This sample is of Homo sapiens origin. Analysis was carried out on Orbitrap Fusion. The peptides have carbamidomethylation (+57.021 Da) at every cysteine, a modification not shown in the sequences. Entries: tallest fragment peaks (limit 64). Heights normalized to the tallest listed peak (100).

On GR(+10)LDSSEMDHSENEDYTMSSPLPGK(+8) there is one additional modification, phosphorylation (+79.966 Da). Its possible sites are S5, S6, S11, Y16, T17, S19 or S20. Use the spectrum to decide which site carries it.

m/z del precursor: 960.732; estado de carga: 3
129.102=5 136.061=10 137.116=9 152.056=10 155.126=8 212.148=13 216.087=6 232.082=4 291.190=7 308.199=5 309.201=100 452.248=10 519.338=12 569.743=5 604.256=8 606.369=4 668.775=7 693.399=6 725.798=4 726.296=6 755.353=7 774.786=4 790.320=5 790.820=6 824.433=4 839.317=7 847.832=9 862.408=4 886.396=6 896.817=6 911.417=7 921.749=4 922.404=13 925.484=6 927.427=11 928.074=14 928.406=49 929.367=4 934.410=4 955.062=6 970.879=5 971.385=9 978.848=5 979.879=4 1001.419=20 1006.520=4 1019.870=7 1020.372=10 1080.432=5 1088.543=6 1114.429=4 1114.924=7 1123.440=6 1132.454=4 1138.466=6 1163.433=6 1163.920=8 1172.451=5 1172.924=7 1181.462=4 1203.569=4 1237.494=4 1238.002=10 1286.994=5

What is seen for b7 at 755.353, b9 at 1001.419 and b10 at 1138.466 fits S11 and does not fit S6. Looking at b14²⁺ at 839.317, b15²⁺ at 896.817 and y10 at 1088.543, the match is with S11, not with Y16. The site that agrees with b7 at 755.353, b9 at 1001.419 and b10 at 1138.466 is S11 and not S5. site: S11 | peptide: GR(+10)LDSSEMDHS(ph)ENEDYTMSSPLPGK(+8).

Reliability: very high, 99%
Peak identities: 137.116 y1-H2O; 155.126 y1; 212.148 y2; 291.190 y3-H2O; 308.199 PLP internal; 309.201 y3; 452.248 b4; 519.338 y5; 569.743 b10²⁺; 604.256 b11-H3PO4²⁺; 606.369 y6; 668.775 b12-H3PO4²⁺; 693.399 y7; 725.798 b13-H3PO4²⁺; 726.296 b13-H3PO4²⁺+i; 755.353 b7; 774.786 b13²⁺; 790.320 b14-H3PO4²⁺; 790.820 b14-H3PO4²⁺+i; 824.433 y8; 839.317 b14²⁺; 847.832 b15-H3PO4²⁺; 886.396 b8; 896.817 b15²⁺; 925.484 y9; 928.074 p-H3PO4³⁺; 929.367 b16-H3PO4²⁺; 955.062 p-NH3³⁺; 979.879 b17-H3PO4²⁺; 1001.419 b9; 1019.870 b17-H2O²⁺; 1020.372 b17-NH3²⁺; 1088.543 y10; 1132.454 b20-H3PO4²⁺; 1138.466 b10; 1172.924 b20-NH3²⁺; 1203.569 y11; 1237.494 b22-H3PO4²⁺; 1238.002 b22-H3PO4²⁺+i